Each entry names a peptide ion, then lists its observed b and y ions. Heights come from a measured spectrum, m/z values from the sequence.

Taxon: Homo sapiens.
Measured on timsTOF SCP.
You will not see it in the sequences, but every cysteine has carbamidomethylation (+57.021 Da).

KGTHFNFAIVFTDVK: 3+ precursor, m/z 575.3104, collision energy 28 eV
343.174	41	b6++
354.700	33	y6++
416.709	40	b7++
424.230	33	b4
452.227	52	b8++
462.256	32	y4
508.769	54	b9++
558.303	39	b10++
571.299	46	b5
577.316	46	y10++
609.324	54	y5
631.838	50	b11++
685.342	32	b6
708.393	100	y6
739.875	12	b13++
798.414	26	y14++
821.477	35	y7
832.410	25	b7
903.447	23	b8
1016.531	35	b9
1153.625	22	y10

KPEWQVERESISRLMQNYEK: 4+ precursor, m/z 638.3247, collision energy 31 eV
276.155	52	y2
355.198	40	b3
541.277	100	b4
553.262	52	y4
684.851	78	y11++

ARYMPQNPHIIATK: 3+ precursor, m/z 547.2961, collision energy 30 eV
310.155	85	b5++
374.184	32	b6++
390.242	87	y7++
431.205	78	b7++
511.293	59	y9++
522.249	82	b4
545.366	30	y5
548.261	81	b9++
604.803	100	b10++
625.340	58	y11++
661.345	22	b11++
682.425	38	y6
696.864	77	b12++
747.361	64	b6
747.388	27	b13++
779.477	17	y7
861.404	36	b7
893.520	49	y8

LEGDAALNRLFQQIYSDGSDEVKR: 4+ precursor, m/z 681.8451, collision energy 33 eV
243.134	40	b2
453.220	64	y8++
470.746	56	b9++
496.736	76	y9++
557.257	44	b6
578.267	74	y10++
600.822	33	b11++
646.352	27	y5
664.852	64	b12++
698.839	100	y12++
733.384	58	y6
790.405	33	y7
905.432	29	y8
940.485	41	b9
992.464	34	y9
1084.558	52	y18++
1268.612	37	y11

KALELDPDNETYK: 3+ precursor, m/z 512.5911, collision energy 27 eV
310.176	75	y2
313.223	100	b3
411.224	33	y3
433.698	86	y7++
442.266	94	b4
540.266	63	y4
555.350	75	b5
654.309	59	y5
670.377	55	b6
769.336	99	y6
866.389	67	y7
882.457	64	b8

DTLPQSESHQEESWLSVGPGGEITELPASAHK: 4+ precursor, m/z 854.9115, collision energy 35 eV
284.172	59	y2
305.669	80	y6++
330.166	39	b3
355.209	70	y3
362.211	49	y7++
477.256	61	y9++
513.278	44	y5
533.798	8	y10++
555.277	26	b5
610.331	100	y6
626.776	30	b11++
642.309	23	b6
703.867	36	y14++
723.415	23	y7
732.378	55	y15++
771.352	48	b7
781.912	64	y16++
825.428	92	y17++
827.853	44	b14++
852.457	39	y8
881.970	39	y18++
884.395	37	b15++
953.505	28	y9
1066.589	34	y10
1083.047	54	y21++

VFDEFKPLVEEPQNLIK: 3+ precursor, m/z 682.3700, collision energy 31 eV
247.144	59	b2
260.197	54	y2
356.721	100	y6++
362.171	68	b3
485.764	77	y8++
487.324	72	y4
491.214	48	b4
538.295	88	b9++
602.816	66	b10++
615.382	49	y5
638.282	23	b5
640.366	73	y11++
667.337	61	b11++
704.414	66	y12++
712.435	96	y6
766.377	63	b6
777.948	87	y13++
841.478	73	y7
842.469	32	y14++
893.457	75	b15++
899.983	81	y15++
970.520	76	y8
973.517	41	y16++
976.514	59	b8
1069.589	51	y9
1075.582	69	b9
1204.625	37	b10
1279.726	19	y11

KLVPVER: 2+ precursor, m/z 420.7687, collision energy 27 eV
341.255	55	b3
438.307	47	b4
500.283	100	y4
537.376	46	b5
599.351	78	y5
666.419	20	b6
712.435	39	y6

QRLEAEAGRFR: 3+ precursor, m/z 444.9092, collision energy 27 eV
285.167	38	b2
299.669	48	b5++
303.677	89	y5++
322.187	5	y2
364.190	45	b6++
403.717	43	y7++
468.238	44	y8++
506.270	42	b9++
524.780	61	y9++
527.294	75	b4
598.331	100	b5
606.347	50	y5
727.373	35	b6
735.390	34	y6
798.410	25	b7
806.427	42	y7

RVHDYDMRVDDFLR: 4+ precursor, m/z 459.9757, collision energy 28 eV
254.635	93	b4++
288.203	70	y2
393.680	66	b6++
435.271	45	y3
459.200	100	b7++
460.751	66	y7++
508.263	83	b4
526.271	31	y8++
550.298	57	y4
583.785	97	y9++
665.316	23	y10++
665.325	32	y5
671.326	54	b5
701.812	45	b11++
722.830	59	y11++
764.394	61	y6
786.353	23	b6

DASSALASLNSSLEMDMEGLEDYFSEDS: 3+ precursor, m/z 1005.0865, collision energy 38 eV
432.173	66	b5
437.151	95	y4
545.257	74	b6
584.220	41	y5
616.294	46	b7
703.326	100	b8
816.410	53	b9
862.310	65	y7
991.353	67	y8
1104.437	64	y9
1104.517	54	b12
1161.458	49	y10
1477.684	24	b15

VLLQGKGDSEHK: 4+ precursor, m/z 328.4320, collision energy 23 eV
284.172	81	y2
493.239	12	y9++
500.246	45	y4
672.295	62	y6
800.390	100	y7
857.411	86	y8

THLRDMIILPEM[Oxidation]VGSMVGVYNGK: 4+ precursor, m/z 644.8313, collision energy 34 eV
318.177	47	y3
481.241	8	y4
547.313	20	b9++
637.330	19	y6
733.878	68	b12++
736.399	55	y7
783.413	100	b13++
867.439	44	y8